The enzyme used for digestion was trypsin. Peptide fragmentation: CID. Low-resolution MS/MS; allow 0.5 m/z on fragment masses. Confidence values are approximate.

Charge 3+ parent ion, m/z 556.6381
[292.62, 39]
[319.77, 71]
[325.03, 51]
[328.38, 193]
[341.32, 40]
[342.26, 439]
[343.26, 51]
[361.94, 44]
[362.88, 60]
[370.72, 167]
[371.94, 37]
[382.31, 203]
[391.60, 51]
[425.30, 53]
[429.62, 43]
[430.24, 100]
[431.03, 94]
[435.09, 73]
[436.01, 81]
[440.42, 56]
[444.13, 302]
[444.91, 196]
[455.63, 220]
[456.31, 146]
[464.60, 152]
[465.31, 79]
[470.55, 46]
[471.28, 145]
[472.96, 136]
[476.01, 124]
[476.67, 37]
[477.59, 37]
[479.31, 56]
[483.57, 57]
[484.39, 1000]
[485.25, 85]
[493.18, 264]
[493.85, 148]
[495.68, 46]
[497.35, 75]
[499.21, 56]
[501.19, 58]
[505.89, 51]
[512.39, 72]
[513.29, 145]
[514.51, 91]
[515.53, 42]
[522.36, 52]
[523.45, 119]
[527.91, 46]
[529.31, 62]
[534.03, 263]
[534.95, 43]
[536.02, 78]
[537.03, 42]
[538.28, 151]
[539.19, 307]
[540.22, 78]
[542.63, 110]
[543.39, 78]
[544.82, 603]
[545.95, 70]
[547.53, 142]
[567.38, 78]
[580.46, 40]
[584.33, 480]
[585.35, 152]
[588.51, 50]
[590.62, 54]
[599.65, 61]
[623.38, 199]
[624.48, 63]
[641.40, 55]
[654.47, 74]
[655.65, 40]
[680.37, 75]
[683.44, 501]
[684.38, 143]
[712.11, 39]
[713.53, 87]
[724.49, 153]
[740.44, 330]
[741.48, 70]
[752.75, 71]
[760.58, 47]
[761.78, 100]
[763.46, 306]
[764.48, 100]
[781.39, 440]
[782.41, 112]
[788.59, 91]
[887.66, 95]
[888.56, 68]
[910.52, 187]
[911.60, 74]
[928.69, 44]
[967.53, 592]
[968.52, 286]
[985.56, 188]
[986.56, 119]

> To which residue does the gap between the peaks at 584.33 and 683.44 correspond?
Measured gap 99.11 versus residue mass 99.07: a match to valine (V).

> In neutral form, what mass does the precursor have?
The value is 1666.892 Da, the product of (m/z − 1.00728) and 3.

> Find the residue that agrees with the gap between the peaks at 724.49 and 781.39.
The residue matching the gap of 56.90 is glycine (G), residue mass 57.02.

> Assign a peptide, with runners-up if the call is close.
DKVQLVGFGTFETVK
Probability correct: 0.99

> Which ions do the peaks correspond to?
683.44 (b6), 584.33 (b5), 781.39 (y7), 342.26 (b6²⁺), 740.44 (b7), 444.13 (b8²⁺), 493.18 (y9²⁺), 623.38 (y5), 985.56 (y9), 910.52 (y8-H2O), 370.72 (b7²⁺), 724.49 (y6), 585.35 (b5 iso1), 471.28 (b4), 684.38 (b6 iso1), 472.96 (b9²⁺), 986.56 (y9 iso1), 523.45 (b10²⁺), 782.41 (y7 iso1), 887.66 (b8), 567.38 (b5-NH3), 911.60 (y8-H2O iso1), 741.48 (b7 iso1), 888.56 (b8 iso1), 624.48 (y5 iso1)

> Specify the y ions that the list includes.
y5, y6, y7 and y9.

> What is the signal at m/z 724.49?
m/z 724.49 is y6: the last 6 residues (TFETVK), charge 1+.

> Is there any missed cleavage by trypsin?
1 altogether: after K2.

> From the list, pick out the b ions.
b4, b5, b6, b7, b8, b9 and b10.